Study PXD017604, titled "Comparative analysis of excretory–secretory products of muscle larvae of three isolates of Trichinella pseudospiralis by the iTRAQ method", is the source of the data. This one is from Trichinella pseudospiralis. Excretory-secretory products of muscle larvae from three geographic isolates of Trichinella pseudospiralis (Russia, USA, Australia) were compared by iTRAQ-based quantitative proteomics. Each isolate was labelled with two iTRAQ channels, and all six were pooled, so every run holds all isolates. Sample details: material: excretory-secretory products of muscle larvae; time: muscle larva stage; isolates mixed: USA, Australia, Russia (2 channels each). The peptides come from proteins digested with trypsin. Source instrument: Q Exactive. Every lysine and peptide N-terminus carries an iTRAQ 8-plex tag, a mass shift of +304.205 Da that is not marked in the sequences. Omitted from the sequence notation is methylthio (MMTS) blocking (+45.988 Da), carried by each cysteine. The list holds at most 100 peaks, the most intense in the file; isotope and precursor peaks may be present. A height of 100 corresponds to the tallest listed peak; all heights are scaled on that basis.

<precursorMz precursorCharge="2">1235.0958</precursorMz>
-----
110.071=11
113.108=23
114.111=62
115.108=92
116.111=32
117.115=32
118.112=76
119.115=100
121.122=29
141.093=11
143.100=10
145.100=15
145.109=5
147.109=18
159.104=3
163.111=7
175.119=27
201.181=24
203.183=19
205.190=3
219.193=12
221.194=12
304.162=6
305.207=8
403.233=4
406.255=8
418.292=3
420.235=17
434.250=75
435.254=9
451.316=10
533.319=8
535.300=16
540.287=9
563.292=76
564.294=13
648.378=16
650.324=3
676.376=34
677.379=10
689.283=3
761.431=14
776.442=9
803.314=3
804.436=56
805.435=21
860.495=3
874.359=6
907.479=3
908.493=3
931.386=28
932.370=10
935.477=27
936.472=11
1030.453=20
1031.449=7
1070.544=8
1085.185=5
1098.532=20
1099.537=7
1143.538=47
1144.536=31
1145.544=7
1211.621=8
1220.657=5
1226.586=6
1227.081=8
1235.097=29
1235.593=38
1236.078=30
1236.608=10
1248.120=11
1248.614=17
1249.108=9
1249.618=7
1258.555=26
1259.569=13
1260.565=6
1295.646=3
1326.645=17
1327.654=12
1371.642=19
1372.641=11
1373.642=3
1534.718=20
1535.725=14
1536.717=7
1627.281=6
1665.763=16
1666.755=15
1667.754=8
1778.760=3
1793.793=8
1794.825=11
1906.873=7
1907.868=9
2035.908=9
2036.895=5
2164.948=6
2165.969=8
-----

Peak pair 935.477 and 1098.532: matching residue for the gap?
Observed 163.055, residue mass 163.063, matched to tyrosine (Y).

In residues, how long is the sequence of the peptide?
Residue count: 18.

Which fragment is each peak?
immonium H 110.071
reporter 113.108
reporter 114.111
reporter 115.108
reporter 116.111
reporter 117.115
reporter 118.112
reporter 119.115
reporter 121.122
y1 175.119
y2 304.162
y3 403.233
a1 406.255
b1 434.250
b1 iso1 435.254
a2 535.300
y4 540.287
b2 563.292
b2 iso1 564.294
a3 648.378
b3 676.376
b3 iso1 677.379
y5 689.283
a4 776.442
y6 803.314
b4 804.436
b4 iso1 805.435
y7 874.359
a5 907.479
y8 931.386
b5 935.477
b5 iso1 936.472
y9 1030.453
y9 iso1 1031.449
a6 1070.544
b6 1098.532
b6 iso1 1099.537
y10 1143.538
y10 iso1 1144.536
y10 iso2 1145.544
b7 1211.621
parent-NH3²⁺ 1226.586
parent-NH3²⁺ iso1 1227.081
parent²⁺ 1235.097
parent²⁺ iso1 1235.593
y11 1258.555
y11 iso1 1259.569
y11 iso2 1260.565
b8 1326.645
b8 iso1 1327.654
y12 1371.642
y12 iso1 1372.641
y12 iso2 1373.642
y13 1534.718
y13 iso1 1535.725
y13 iso2 1536.717
y14 1665.763
y14 iso1 1666.755
y14 iso2 1667.754
y15 1793.793
y16 1906.873
y16 iso1 1907.868
y17 2035.908
y17 iso1 2036.895

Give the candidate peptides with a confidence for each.
EELQMYIDIVGANCHVER (prob. 99%)

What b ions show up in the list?
b1, b2, b3, b4, b5, b6, b7 and b8.

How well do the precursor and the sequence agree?
The m/z should be 1235.0975 in theory, so the error is -1.4 ppm.

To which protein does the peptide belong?
Apple domain-containing protein (T4A_3566, A0A0V1EVU6), residues 55 to 72; the same sequence is also encoded elsewhere (other genes: 4).